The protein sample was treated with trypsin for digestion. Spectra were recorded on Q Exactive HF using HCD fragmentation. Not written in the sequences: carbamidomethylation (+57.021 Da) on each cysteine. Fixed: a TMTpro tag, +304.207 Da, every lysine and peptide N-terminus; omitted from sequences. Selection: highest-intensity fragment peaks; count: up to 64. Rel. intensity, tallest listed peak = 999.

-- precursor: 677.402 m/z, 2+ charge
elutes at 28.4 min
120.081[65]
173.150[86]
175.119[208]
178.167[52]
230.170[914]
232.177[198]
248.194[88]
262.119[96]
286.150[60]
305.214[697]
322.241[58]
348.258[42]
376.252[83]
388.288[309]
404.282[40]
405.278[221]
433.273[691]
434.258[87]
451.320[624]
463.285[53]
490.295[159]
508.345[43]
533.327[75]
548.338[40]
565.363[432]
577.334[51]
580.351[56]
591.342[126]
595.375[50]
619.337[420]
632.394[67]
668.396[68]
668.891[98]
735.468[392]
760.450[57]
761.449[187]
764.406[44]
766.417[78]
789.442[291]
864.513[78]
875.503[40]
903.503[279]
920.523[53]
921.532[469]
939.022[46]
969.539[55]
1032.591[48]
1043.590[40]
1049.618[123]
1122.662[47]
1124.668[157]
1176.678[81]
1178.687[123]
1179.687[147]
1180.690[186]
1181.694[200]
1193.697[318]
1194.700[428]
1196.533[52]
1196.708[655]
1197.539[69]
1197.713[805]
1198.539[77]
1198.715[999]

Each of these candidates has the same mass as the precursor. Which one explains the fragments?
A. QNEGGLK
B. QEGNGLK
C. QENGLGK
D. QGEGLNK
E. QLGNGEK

Choose D, QGEGLNK. Tally of matched b and y ions: 4 for A, 6 for B, 5 for C, 9 for D and 4 for E.

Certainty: high
Peak annotations: y1 at 451.320; y2 at 565.363; y4 at 735.468; y5 at 864.513; y6 at 921.532; b1 at 433.273; b2 at 490.295; b3 at 619.337; b5 at 789.442; y2-NH3 at 548.338; a1 at 405.278; a3 at 591.342; a5 at 761.449; p-H2O++ at 668.396; p-NH3++ at 668.891; whole tag at 305.214